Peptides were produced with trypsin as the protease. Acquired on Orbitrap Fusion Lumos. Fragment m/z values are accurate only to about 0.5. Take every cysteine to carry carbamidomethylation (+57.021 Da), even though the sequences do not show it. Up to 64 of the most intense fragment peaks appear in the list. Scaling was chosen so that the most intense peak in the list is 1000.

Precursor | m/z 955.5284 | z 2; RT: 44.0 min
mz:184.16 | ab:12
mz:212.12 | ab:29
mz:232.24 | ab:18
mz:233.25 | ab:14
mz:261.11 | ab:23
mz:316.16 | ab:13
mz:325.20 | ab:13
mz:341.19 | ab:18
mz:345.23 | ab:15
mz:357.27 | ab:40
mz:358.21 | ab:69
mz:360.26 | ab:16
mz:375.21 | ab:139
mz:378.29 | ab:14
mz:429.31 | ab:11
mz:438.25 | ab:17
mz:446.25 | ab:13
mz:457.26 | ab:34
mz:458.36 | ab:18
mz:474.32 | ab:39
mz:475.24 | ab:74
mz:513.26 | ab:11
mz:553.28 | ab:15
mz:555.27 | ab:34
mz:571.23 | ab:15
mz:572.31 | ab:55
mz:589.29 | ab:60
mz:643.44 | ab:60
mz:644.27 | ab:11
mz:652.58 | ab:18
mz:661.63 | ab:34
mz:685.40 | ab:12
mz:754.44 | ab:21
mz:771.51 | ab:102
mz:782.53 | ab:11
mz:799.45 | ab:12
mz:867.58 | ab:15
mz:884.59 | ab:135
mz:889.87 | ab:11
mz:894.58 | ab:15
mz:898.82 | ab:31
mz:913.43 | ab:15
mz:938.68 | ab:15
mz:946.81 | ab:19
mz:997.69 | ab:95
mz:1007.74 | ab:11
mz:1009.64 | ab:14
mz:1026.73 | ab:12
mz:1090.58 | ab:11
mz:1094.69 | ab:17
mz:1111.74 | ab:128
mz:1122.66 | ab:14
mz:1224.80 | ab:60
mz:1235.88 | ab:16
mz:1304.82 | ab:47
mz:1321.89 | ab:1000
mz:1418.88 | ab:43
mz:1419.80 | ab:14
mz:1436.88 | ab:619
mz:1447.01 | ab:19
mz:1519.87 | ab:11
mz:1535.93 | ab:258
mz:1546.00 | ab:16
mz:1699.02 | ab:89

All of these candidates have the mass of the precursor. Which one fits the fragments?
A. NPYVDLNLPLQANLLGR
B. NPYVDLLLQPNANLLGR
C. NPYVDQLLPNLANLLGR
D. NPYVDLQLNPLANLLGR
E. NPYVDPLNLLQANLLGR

E; NPYVDPLNLLQANLLGR. b and y ions matched in the spectrum: 19 for A, 15 for B, 15 for C, 15 for D and 23 for E.

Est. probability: 0.99
Fragment ions:
mz,ion
212.12,b2+
232.24,y2+
345.23,y3+
357.27,b3-H2O+
358.21,b3-NH3+
375.21,b3+
457.26,b4-NH3+
474.32,b4+
555.27,y5-NH3+
589.29,b5+
643.44,y6+
644.27,y6+ iso1
661.63,y12++
754.44,y7-NH3+
771.51,y7+
884.59,y8+
898.82,y16++
997.69,y9+
1111.74,y10+
1224.80,y11+
1304.82,y12-NH3+
1321.89,y12+
1418.88,y13-H2O+
1436.88,y13+
1535.93,y14+
1699.02,y15+